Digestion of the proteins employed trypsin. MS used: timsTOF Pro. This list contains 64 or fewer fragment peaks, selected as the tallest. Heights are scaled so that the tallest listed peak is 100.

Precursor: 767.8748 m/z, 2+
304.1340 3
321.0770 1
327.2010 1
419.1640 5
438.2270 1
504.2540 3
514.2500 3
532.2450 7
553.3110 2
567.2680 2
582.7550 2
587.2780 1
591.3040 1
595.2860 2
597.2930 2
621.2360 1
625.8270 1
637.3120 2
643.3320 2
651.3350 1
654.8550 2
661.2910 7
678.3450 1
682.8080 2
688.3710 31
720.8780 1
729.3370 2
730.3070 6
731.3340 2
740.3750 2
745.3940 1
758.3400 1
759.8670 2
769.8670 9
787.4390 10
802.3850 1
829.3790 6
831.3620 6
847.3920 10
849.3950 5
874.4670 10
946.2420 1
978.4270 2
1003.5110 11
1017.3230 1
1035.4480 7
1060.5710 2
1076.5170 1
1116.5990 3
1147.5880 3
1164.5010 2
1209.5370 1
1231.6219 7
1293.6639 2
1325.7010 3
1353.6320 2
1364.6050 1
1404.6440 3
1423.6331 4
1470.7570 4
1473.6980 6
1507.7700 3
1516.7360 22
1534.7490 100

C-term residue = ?
Arginine, written R.

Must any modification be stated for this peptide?
Yes: oxidation on M1.

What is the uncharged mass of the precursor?
1533.735 Da, from (m/z − 1.00728) × 2.

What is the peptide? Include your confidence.
M[Oxidation]GVDIESVPSTEVR
Match confidence: 99%

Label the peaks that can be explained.
1534.7490 is precursor | 688.3710 is y(6) | 1003.5110 is y(9) | 874.4670 is y(8) | 847.3920 is b(8) | 787.4390 is y(7) | 661.2910 is b(6) | 532.2450 is b(5) | 1231.6219 is y(11) | 829.3790 is b(8)-H2O | 730.3070 is b(7)-H2O | 419.1640 is b(4) | 504.2540 is a(5) | 1116.5990 is y(10) | 304.1340 is b(3) | 514.2500 is PSTEV internal | 597.2930 is b(6)-CH4SO

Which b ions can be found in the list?
b3, b4, b5, b6 and b8.

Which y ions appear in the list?
y6, y7, y8, y9, y10 and y11.

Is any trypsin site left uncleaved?
There are none.